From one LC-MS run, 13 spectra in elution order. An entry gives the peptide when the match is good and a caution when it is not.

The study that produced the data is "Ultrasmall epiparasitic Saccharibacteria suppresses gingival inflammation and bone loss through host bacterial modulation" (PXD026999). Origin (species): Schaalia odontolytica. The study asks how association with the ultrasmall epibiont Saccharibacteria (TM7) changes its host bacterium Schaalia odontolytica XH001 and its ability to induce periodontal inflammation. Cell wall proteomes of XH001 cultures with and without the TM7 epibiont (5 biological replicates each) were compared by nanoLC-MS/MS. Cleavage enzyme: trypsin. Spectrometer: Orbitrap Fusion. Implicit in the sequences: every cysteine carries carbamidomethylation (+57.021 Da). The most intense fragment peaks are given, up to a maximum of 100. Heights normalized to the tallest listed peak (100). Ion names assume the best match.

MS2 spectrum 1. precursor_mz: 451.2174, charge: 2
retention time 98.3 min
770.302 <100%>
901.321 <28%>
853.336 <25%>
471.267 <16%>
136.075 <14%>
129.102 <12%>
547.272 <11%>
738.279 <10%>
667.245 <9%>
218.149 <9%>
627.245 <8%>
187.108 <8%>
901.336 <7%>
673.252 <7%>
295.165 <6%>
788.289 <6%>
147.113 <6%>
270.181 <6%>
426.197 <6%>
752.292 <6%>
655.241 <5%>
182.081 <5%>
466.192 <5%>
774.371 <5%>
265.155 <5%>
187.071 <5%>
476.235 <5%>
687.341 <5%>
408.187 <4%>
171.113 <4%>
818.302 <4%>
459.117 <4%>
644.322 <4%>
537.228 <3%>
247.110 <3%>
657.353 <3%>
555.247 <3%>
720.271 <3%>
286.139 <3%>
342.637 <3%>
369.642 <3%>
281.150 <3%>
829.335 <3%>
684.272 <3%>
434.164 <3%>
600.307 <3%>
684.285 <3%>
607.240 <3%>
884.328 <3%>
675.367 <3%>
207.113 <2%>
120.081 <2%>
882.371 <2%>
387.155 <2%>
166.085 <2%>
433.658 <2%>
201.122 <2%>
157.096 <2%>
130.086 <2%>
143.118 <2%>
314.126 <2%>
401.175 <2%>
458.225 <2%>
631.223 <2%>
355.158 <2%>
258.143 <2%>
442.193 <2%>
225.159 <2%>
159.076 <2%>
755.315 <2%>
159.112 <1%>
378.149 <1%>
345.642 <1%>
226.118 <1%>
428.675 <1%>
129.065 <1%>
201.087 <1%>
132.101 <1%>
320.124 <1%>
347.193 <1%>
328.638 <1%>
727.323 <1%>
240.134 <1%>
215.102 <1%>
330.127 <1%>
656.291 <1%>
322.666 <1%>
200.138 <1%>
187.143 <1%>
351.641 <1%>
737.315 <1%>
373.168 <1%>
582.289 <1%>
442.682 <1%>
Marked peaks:
147.113 y1
476.235 y4
547.272 y5
644.322 y6
322.666 y6++
187.071 b2
355.158 b4
426.197 b5
755.315 b8
129.102 y1-H2O
130.086 y1-NH3
258.143 y2-H2O
458.225 y4-H2O
408.187 b5-H2O
737.315 b8-H2O
159.076 a2
727.323 a8
Sequence: ADAPAAEEK
Estimated confidence: likely, 65%
Other possibilities: none of these, unlikely, 35%

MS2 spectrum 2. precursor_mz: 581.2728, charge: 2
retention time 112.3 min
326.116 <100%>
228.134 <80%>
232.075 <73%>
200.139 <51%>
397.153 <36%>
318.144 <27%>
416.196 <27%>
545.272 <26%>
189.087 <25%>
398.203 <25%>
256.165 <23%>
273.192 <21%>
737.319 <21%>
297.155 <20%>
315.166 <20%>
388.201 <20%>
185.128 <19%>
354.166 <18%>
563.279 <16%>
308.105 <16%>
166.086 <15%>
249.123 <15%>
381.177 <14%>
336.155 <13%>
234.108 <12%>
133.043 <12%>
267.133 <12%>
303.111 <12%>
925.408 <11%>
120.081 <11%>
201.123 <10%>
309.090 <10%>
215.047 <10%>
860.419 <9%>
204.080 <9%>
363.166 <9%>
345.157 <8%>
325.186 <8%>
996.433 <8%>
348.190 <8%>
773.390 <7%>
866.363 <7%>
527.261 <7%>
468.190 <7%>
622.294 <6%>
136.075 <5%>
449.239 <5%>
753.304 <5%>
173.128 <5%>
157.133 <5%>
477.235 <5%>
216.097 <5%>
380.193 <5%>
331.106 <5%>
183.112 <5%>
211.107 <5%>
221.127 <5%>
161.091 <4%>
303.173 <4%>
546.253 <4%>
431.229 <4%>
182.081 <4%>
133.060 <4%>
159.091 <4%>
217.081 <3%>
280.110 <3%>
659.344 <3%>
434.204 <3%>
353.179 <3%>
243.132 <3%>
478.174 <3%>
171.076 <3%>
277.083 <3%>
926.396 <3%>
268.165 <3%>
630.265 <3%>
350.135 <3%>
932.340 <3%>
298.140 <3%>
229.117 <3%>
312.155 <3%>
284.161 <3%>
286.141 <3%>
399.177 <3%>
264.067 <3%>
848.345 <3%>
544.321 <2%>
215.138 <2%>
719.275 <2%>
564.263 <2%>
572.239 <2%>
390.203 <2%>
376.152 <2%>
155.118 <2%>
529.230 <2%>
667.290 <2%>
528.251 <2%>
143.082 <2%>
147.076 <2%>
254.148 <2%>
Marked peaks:
303.173 y2
544.321 y4
659.344 y5
773.390 y6
860.419 y7
Sequence: GDQSNDQLQR picked at isotope +1
Estimated confidence: possible, 50%
Other possibilities: none of these, possible, 50%

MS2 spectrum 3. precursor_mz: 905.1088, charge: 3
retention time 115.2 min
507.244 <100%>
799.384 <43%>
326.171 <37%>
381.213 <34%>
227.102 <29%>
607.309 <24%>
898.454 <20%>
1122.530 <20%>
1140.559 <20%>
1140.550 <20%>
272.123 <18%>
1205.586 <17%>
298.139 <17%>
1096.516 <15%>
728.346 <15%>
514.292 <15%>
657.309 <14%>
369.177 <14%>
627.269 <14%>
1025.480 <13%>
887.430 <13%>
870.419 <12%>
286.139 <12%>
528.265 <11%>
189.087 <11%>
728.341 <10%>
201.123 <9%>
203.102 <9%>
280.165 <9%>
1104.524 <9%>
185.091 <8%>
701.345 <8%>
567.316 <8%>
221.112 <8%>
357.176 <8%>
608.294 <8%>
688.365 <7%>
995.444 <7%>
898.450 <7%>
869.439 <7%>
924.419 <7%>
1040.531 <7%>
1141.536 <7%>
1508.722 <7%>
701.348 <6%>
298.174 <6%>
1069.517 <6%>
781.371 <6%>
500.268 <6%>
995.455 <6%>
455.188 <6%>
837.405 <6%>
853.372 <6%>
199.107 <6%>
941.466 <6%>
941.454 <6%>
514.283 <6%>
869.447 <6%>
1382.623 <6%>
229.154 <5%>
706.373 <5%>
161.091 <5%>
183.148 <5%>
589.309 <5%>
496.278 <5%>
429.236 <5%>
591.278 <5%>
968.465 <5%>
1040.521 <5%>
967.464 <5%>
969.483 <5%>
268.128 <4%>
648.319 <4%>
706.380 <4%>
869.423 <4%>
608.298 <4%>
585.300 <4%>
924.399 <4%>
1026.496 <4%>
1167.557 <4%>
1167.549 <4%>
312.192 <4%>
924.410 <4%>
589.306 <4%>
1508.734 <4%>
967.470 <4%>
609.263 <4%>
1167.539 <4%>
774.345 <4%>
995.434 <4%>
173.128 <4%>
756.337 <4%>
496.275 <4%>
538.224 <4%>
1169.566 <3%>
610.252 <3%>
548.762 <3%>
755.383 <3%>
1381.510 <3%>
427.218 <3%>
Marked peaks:
221.112 y2
1205.586 y12
203.102 b2
514.283 b5
968.465 b9
1069.517 b10
1140.550 b11
1508.722 b15
185.091 b2-H2O
286.139 b3-H2O
496.278 b5-H2O
1122.530 b11-H2O
Sequence: TTTPIPNNETAPEAAPSTIEEAAVSTT
Estimated confidence: probable, 90%
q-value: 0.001

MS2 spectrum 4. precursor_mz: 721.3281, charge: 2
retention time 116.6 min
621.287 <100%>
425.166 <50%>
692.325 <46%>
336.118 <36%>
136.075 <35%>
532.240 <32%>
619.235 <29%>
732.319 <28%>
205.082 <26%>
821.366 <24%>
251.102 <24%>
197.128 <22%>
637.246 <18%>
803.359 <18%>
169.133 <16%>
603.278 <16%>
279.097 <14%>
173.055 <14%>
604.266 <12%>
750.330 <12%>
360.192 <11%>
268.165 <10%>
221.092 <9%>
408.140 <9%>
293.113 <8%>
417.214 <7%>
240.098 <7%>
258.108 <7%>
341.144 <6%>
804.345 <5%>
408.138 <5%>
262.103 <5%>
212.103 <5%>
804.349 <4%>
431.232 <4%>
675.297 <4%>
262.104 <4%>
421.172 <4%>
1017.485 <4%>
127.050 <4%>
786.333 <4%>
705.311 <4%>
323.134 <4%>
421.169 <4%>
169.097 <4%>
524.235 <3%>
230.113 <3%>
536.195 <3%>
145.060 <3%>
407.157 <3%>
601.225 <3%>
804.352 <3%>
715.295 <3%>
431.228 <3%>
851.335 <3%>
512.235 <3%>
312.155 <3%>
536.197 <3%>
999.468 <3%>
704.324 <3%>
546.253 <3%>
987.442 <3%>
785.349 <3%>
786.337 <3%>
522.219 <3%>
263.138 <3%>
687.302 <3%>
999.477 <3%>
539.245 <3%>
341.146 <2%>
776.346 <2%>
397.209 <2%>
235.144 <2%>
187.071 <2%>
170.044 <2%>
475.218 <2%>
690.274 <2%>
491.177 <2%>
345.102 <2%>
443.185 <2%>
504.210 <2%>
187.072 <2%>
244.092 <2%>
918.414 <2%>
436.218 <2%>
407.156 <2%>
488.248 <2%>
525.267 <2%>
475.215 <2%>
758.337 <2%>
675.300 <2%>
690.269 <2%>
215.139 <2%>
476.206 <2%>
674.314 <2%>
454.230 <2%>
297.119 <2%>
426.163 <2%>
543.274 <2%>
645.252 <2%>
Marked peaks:
205.082 y2
262.104 y3
425.166 y4
524.235 y5
621.287 y6
692.325 y7
279.097 b2
408.140 b3
536.197 b4
637.246 b5
750.330 b6
821.366 b7
918.414 b8
1017.485 b9
187.072 y2-H2O
244.092 y3-H2O
407.156 y4-H2O
603.278 y6-H2O
674.314 y7-H2O
619.235 b5-H2O
732.319 b6-H2O
803.359 b7-H2O
804.345 b7-NH3
999.477 b9-H2O
251.102 a2
145.060 internal-GD-CO
169.097 internal-AP
169.133 internal-PV-CO
173.055 internal-GD
197.128 internal-PV
212.103 internal-QT-H2O
215.139 internal-TL
221.092 internal-YG
230.113 internal-QT
235.144 internal-VY-CO
240.098 internal-EQ-H2O
258.108 internal-EQ
263.138 internal-VY
268.165 internal-APV
293.113 internal-YE
336.118 internal-YGD
360.192 internal-PVY
417.214 internal-PVYG
421.172 internal-YEQ
431.228 internal-APVY
522.219 internal-YEQT
532.240 internal-PVYGD
136.075 Y immonium
Sequence: DYEQTLAPVYGDA
Estimated confidence: confident, 99%
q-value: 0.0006

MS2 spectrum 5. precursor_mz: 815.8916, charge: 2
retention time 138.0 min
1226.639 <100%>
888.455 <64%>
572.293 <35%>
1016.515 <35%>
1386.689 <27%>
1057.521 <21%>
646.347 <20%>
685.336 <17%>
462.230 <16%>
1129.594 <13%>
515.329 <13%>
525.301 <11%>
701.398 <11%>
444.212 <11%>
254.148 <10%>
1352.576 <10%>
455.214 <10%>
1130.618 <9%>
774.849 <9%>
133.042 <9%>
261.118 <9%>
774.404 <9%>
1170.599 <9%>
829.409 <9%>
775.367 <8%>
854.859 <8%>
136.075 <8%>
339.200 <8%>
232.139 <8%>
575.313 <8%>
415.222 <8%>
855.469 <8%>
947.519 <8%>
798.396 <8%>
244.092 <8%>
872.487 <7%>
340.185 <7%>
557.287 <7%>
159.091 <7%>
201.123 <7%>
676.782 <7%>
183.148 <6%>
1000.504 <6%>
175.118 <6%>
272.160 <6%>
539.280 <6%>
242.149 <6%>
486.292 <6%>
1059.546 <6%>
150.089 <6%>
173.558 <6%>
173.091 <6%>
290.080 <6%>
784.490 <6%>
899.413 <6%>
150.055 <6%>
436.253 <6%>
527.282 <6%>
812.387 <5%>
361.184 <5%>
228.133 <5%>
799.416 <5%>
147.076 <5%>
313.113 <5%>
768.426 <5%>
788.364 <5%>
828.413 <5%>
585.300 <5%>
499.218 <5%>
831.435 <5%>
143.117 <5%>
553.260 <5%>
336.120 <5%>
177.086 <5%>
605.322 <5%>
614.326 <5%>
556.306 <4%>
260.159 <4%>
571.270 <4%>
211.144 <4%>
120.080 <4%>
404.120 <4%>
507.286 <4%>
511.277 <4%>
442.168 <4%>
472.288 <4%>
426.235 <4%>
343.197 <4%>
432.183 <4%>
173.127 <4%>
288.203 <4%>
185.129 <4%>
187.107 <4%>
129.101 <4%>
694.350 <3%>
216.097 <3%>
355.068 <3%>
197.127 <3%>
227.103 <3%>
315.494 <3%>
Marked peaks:
175.118 y1
232.139 y2
361.184 y3
462.230 y4
575.313 y5
646.347 y6
774.404 y7
888.455 y8
1016.515 y9
1129.594 y10
1226.639 y11
1386.689 y12
244.092 b3
404.120 b4
444.212 y4-H2O
556.306 y10-H2O++
605.322 y11-NH3++
685.336 y12-NH3++
216.097 a3
183.148 internal-PL-CO
185.129 internal-AL
211.144 internal-PL
242.149 internal-LQ
290.080 internal-EC
339.200 internal-PLQ
133.042 C(cam) immonium
Sequence: GGECPLQNQALTEGR picked at isotope +1
Estimated confidence: confident, 99%
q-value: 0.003

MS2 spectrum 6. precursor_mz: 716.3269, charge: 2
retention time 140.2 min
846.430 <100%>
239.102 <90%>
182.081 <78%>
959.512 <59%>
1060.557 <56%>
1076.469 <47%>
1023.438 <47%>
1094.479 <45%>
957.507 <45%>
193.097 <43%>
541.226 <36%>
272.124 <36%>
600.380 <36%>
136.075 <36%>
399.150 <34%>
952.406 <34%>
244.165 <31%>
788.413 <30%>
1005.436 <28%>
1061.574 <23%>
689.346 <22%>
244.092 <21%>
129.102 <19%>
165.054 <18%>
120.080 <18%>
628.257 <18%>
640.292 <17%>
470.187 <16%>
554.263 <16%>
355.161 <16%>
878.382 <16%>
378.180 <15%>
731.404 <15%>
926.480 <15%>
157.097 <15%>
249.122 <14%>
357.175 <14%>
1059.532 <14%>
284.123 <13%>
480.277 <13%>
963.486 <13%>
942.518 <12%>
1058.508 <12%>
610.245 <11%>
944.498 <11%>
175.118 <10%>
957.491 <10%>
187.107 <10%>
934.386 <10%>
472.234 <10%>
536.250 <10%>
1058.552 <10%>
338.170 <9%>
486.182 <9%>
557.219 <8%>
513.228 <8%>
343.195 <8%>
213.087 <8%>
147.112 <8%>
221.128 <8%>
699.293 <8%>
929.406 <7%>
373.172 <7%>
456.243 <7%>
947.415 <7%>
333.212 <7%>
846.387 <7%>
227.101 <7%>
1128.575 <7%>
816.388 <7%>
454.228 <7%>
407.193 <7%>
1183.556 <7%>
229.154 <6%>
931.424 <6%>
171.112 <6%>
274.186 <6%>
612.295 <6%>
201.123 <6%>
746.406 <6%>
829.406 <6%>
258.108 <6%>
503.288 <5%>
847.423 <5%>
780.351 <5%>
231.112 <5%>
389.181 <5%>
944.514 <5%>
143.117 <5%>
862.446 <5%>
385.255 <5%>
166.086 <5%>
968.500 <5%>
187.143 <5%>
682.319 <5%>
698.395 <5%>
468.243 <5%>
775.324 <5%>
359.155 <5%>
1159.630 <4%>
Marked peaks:
147.112 y1
689.346 y6
788.413 y7
944.498 y9
1059.532 y10
244.092 b3
129.102 y1-H2O
373.172 y3-NH3
Sequence: GGEEDGVVGEINEK
Estimated confidence: likely, 80%
Other possibilities: none of these, unlikely, 20%

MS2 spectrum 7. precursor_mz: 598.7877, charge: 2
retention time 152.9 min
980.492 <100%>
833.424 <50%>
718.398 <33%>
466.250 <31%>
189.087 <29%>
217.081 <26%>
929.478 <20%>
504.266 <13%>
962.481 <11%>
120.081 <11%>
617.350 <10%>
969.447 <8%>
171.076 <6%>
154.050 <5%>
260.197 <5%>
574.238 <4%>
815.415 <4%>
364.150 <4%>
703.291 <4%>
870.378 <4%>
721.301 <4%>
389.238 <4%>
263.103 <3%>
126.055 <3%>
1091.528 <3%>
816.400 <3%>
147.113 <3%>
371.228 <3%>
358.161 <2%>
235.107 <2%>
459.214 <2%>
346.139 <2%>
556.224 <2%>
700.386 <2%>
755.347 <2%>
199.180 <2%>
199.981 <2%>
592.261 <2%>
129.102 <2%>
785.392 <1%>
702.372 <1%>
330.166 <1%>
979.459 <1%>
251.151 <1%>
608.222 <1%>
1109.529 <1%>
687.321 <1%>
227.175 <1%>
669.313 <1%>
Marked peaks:
147.113 y1
260.197 y2
389.238 y3
504.266 y4
617.350 y5
718.398 y6
833.424 y7
980.492 y8
1109.529 y9
217.081 b2
364.150 b3
129.102 y1-H2O
371.228 y3-H2O
700.386 y6-H2O
815.415 y7-H2O
816.400 y7-NH3
962.481 y8-H2O
1091.528 y9-H2O
346.139 b3-H2O
189.087 a2
235.107 internal-FD-CO
263.103 internal-FD
330.166 internal-DTI
358.161 internal-IDE
120.081 F immonium
Sequence: SEFDTIDELK
Estimated confidence: confident, 99%
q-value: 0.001; Protein: Trigger factor (tig, A0A6N2SY09)

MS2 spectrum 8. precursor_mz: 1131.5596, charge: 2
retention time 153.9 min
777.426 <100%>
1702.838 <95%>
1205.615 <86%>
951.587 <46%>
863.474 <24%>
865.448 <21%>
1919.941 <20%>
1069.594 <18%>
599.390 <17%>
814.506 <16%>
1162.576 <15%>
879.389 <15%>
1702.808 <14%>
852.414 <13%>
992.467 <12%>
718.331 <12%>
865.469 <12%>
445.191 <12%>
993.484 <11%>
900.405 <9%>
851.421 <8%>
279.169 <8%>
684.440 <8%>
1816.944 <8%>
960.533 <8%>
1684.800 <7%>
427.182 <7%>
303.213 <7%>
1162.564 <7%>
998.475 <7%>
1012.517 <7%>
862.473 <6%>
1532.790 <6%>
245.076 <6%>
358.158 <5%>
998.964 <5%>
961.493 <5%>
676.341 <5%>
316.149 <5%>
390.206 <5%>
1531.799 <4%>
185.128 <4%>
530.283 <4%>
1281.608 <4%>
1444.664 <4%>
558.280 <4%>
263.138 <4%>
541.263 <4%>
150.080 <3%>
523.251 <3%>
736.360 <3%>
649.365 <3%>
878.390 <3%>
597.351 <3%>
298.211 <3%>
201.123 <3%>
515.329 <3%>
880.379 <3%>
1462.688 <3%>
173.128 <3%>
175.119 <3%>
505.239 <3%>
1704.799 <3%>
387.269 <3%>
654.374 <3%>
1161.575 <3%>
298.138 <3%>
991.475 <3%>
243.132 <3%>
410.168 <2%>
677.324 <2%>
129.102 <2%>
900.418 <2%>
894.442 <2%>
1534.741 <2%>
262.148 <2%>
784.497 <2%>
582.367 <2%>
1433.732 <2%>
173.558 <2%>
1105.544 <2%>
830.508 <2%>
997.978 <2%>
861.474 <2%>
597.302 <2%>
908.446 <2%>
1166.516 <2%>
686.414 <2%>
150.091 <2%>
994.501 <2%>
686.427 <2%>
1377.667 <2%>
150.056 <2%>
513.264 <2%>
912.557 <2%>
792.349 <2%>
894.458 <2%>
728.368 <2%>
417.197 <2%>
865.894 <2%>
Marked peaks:
175.119 y1
262.148 y2
390.206 y3
505.239 y4
677.324 y6
792.349 y7
879.389 y8
992.467 y9
1105.544 y10
1162.564 y11
1433.732 y14
1702.838 y17
908.446 y18++
201.123 b2
316.149 b3
445.191 b4
558.280 b5
1684.800 b17
298.138 b3-H2O
427.182 b4-H2O
173.128 a2
417.197 a4
530.283 a5
358.158 internal-LDE
541.263 internal-PDGGTI
Sequence: SLDELPDGGTIGIISDTAN(+0.98)QSR picked at isotope +2
Estimated confidence: probable, 85%
Other possibilities: none of these, unlikely, 15%

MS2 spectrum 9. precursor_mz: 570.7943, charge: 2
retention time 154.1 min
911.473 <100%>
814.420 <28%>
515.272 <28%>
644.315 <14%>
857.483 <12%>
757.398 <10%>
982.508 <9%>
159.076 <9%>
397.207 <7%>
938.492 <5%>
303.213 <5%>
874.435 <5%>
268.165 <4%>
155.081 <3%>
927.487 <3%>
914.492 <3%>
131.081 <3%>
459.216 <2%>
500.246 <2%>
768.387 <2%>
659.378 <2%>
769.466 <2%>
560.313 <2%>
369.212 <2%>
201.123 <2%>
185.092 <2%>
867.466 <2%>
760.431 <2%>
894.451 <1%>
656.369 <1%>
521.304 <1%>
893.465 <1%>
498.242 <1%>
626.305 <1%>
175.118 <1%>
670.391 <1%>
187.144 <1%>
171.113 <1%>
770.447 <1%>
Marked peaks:
175.118 y1
515.272 y4
644.315 y5
757.398 y6
814.420 y7
911.473 y8
982.508 y9
159.076 b2
498.242 y4-NH3
893.465 y8-H2O
894.451 y8-NH3
131.081 a2
155.081 internal-PG
171.113 internal-GL
268.165 internal-PGL
397.207 internal-PGLE
Sequence: SAAPGLEPWGR
Estimated confidence: confident, 99%
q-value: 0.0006; Protein: 2-isopropylmalate synthase (leuA, A0A2I1HZK8)

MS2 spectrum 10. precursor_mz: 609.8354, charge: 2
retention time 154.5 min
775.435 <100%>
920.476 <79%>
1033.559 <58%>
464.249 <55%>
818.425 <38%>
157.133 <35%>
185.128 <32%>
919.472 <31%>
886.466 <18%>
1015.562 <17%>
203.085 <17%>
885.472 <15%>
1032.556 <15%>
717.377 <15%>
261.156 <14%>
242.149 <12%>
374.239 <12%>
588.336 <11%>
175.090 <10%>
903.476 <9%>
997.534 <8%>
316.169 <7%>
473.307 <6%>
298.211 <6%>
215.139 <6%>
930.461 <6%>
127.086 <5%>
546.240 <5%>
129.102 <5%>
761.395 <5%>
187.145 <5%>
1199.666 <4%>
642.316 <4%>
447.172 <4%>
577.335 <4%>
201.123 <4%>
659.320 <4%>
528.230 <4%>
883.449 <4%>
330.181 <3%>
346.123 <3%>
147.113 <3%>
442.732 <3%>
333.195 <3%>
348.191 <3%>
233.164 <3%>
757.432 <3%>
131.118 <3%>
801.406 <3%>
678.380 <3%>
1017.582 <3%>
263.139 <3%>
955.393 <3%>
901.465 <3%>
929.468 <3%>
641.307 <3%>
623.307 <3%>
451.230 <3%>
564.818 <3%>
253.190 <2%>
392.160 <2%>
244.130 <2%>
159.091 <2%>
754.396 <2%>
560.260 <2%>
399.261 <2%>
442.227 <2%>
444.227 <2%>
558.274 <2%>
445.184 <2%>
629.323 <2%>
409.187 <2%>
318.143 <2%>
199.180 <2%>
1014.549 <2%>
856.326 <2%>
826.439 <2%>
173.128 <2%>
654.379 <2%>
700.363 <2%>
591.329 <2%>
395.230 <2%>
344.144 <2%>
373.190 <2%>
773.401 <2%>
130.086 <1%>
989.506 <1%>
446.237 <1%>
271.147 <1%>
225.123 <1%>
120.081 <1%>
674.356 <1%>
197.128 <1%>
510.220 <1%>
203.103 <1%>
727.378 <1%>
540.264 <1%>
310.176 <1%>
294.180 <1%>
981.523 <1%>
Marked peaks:
147.113 y1
310.176 y2
464.249 y4
577.335 y5
678.380 y6
775.435 y7
203.085 b2
316.169 b3
444.227 b4
129.102 y1-H2O
130.086 y1-NH3
446.237 y4-H2O
886.466 y8-NH3
175.090 a2
318.143 internal-PGY
373.190 internal-MLQ
Sequence: AMLQPTIPGYK
Estimated confidence: probable, 90%
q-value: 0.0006; Protein: Phosphoenolpyruvate carboxykinase [GTP] (pckG, A0A6N2S620)

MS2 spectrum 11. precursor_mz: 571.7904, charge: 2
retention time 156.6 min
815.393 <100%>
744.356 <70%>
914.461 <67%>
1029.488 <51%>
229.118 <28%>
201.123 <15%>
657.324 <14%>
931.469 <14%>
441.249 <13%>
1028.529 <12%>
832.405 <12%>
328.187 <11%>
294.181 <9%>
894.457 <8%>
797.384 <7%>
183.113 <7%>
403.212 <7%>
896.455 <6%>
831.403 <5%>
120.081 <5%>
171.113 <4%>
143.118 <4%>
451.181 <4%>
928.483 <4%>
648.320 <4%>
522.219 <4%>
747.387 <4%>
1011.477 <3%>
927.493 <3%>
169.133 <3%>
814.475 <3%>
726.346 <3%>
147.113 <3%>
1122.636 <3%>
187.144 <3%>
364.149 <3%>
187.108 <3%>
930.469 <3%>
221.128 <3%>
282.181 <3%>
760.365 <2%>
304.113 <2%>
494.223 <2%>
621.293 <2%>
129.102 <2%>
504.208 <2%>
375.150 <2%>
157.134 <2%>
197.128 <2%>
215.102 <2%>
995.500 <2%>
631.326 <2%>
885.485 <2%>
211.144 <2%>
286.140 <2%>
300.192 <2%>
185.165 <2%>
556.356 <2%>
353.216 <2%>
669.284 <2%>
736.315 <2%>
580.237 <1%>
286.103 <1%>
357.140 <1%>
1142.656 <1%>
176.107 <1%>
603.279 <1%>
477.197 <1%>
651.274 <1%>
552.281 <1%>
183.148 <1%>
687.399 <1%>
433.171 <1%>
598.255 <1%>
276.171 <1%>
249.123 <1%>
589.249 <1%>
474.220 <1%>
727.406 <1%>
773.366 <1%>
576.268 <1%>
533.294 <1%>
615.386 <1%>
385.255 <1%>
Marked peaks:
147.113 y1
294.181 y2
441.249 y3
657.324 y5
744.356 y6
815.393 y7
914.461 y8
1029.488 y9
229.118 b2
328.187 b3
129.102 y1-H2O
276.171 y2-H2O
552.281 y4-H2O
726.346 y6-H2O
797.384 y7-H2O
896.455 y8-H2O
1011.477 y9-H2O
201.123 a2
300.192 a3
143.118 internal-VA-CO
171.113 internal-VA
187.108 internal-DV-CO
215.102 internal-DV
286.103 internal-SSE-H2O
286.140 internal-DVA
304.113 internal-SSE
364.149 internal-SEF
375.150 internal-ASSE
451.181 internal-SSEF
120.081 F immonium
Sequence: LDVASSEFFK
Estimated confidence: confident, 99%
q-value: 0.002; Protein: Enolase (eno, A0A2X0U5Q7)

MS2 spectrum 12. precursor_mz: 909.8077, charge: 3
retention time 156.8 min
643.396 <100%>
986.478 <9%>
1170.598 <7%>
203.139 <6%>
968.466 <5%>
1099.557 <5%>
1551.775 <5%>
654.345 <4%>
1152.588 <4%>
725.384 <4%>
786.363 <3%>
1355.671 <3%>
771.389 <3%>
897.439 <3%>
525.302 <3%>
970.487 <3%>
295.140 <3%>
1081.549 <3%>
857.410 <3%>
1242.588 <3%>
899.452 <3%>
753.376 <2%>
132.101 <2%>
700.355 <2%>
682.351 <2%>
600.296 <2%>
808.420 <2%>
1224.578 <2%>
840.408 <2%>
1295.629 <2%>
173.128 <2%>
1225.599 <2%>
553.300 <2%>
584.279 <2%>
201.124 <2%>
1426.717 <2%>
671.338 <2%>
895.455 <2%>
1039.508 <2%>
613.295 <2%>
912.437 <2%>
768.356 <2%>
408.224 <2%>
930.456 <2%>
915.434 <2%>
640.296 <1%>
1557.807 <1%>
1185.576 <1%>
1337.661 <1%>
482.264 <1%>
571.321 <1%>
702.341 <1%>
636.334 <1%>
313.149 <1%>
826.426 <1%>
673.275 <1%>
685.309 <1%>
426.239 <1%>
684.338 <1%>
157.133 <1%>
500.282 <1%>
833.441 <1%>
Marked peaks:
132.101 y1
203.139 y2
833.441 y9
1557.807 y17
201.124 b2
700.355 b7
771.389 b8
915.434 b10
986.478 b11
1099.557 b12
1170.598 b13
482.264 b5-H2O
553.300 b6-H2O
682.351 b7-H2O
753.376 b8-H2O
840.408 b9-H2O
897.439 b10-H2O
968.466 b11-H2O
1081.549 b12-H2O
1152.588 b13-H2O
173.128 a2
313.149 internal-PGGT
525.302 internal-PGGTIV
Sequence: SIIDAAEASGALAPGGTIVEATSGNTGIAL
Estimated confidence: probable, 90%
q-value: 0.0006

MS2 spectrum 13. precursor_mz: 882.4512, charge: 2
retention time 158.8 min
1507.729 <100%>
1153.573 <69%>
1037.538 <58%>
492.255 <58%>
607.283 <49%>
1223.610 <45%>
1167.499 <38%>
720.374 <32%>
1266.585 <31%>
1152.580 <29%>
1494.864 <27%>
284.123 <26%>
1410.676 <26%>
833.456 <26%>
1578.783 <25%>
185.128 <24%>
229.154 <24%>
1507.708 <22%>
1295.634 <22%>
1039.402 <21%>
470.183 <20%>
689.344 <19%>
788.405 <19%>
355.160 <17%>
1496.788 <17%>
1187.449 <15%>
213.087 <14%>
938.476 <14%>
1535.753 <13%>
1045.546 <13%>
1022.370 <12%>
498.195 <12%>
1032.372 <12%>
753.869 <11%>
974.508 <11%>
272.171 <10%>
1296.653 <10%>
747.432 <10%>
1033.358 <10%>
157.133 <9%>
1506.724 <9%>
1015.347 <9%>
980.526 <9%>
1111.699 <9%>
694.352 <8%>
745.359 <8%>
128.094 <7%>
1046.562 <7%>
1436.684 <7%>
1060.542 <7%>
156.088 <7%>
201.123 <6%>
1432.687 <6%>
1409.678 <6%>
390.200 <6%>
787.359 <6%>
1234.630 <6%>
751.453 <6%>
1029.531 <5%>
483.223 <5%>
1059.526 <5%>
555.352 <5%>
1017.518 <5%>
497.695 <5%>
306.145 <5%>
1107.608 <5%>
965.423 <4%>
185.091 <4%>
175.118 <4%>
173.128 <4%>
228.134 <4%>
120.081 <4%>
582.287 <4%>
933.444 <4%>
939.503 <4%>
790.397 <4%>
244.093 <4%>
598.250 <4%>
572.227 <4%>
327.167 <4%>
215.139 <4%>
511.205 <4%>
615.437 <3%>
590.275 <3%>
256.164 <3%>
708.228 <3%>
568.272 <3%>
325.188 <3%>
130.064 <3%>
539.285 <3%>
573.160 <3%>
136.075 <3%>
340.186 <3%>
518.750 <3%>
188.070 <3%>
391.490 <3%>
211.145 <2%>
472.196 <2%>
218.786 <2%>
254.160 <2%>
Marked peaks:
175.118 y1
272.171 y2
492.255 y4
607.283 y5
720.374 y6
833.456 y7
980.526 y8
1037.538 y9
1152.580 y10
1223.610 y11
1409.678 y13
1506.724 y14
753.869 y14++
185.128 b2
256.164 b3
539.285 b6
254.160 y2-H2O
568.272 y10-NH3++
745.359 y14-NH3++
157.133 a2
244.093 internal-ADG
284.123 internal-APD
355.160 internal-AAPD
120.081 F immonium
136.075 Y immonium
1410.676 y13 isotope
1507.729 y14 isotope
Sequence: LAAPDAADGFLLDGYPR picked at isotope +2
Estimated confidence: confident, 99%
Protein: Adenylate kinase (adk, A0A0V8RY39)